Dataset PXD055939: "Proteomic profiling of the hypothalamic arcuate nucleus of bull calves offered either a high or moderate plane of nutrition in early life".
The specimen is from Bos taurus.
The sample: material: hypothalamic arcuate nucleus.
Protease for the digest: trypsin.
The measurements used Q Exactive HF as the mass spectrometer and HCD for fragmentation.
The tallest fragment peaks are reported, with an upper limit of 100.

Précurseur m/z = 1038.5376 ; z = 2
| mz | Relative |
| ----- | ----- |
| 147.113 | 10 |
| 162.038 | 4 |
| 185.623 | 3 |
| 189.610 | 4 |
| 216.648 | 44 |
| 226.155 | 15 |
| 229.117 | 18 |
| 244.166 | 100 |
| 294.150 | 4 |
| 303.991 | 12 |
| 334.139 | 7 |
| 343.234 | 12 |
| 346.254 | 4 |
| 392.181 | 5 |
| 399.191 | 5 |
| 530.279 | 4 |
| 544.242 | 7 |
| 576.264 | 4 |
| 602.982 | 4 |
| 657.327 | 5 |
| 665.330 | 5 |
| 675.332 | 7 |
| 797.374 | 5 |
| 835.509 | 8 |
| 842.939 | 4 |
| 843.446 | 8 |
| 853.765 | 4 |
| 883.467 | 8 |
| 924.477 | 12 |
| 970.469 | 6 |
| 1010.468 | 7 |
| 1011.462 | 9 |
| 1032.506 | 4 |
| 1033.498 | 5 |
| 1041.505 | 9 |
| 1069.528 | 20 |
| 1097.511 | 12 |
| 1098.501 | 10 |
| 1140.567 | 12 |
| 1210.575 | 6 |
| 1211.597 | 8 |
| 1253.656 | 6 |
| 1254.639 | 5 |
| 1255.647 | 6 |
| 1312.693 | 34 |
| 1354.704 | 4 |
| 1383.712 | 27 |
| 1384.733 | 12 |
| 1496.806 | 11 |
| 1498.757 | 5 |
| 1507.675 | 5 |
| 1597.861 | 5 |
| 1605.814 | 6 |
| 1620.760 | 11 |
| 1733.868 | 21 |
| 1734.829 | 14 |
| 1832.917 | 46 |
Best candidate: VEYSTLAGEQYHELLVPK, probability 0.99
Molecular formula: C95H146N22O30; Cleavages seen: 13 of 17; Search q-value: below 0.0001; Protein match: Tenascin-R (TNR, E1BKN2); Precursor neutral mass: 2075.061 Da
Assigned peaks:
- y1 +K, 147.113
- y2 +P, 244.166
- y3 +V, 343.234
- y7, 835.509
- y10 +EQY, 1255.647
- y11 +G, 1312.693
- y12 +A, 1383.712
- y13 +L, 1496.806
- y14 +T, 1597.861
- y15²⁺ +S, 842.939
- y16²⁺ +Y, 924.477
- b2 +VE, 229.117
- b3 +Y, 392.181
- b13, 1507.675
- b14 +L, 1620.760
- b15 +L, 1733.868
- b16 +V, 1832.917
- y2-H2O, 226.155
- b6-H2O, 675.332
- y15²⁺+i, 843.446